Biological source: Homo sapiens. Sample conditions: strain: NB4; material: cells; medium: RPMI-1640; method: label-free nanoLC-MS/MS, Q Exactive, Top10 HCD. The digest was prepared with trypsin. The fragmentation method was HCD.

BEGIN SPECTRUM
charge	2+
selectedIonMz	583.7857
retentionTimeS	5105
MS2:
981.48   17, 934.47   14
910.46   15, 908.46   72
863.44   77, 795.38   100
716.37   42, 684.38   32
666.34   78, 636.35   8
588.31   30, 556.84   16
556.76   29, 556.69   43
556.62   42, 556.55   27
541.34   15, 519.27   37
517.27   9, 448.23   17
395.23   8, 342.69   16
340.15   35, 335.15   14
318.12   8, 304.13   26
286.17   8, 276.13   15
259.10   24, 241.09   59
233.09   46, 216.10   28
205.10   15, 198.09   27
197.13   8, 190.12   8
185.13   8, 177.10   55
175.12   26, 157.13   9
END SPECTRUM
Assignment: [+43.0058]-SQIEFALC[+57.0215]R
Confidence: confident, 99%
Other candidates: -
Mods: carbamylation on the N-terminus and carbamidomethylation on C8
Formula: C49H79N15O16S
Calculated mass: 1165.5550 Da
Intensity explained: 37%
Bond coverage: 7 of 8
Source protein: Endoplasmic reticulum aminopeptidase 1 (ERAP1, Q9NZ08)
Location: 799-807
Organism: Homo sapiens
Explained peaks: y1+ (175.12) | y2+ (335.15) | y3+ (448.23) | y4+ (519.27) | y5+ (666.34) | y6+ (795.38) | y7+ (908.46) | b2+ (259.10) | y2-NH3+ (318.12) | b2-H2O+ (241.09)